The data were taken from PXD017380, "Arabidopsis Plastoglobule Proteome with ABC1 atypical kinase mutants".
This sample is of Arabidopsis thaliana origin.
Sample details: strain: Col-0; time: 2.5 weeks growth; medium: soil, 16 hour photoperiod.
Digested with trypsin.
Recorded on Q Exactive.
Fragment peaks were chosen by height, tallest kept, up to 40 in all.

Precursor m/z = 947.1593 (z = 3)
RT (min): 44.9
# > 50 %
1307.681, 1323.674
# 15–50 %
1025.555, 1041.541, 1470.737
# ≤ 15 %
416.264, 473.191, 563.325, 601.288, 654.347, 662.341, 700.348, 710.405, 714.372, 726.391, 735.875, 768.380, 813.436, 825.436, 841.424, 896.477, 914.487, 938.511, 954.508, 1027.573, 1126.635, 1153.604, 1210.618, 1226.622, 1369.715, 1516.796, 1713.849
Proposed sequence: IKDEDIVTLVDQFP(ox)GQSIDFFGALR (confidence 0.65); something else (confidence 0.35)
Observed mass: 2838.456 Da
Marked peaks:
y12: 1323.674
y9: 1025.555
y13: 1470.737
y15: 1713.849
b9: 1027.573
b13: 1516.796
y11: 1210.618
y12++: 662.341
b7: 813.436
b10: 1126.635
b8: 914.487
y6: 710.405
y7: 825.436
b12: 1369.715
b5: 601.288
y4: 416.264
b8-H2O: 896.477
b6: 714.372
y13++: 735.875
y8: 938.511
y10: 1153.604
y5: 563.325
internal DEDI: 473.191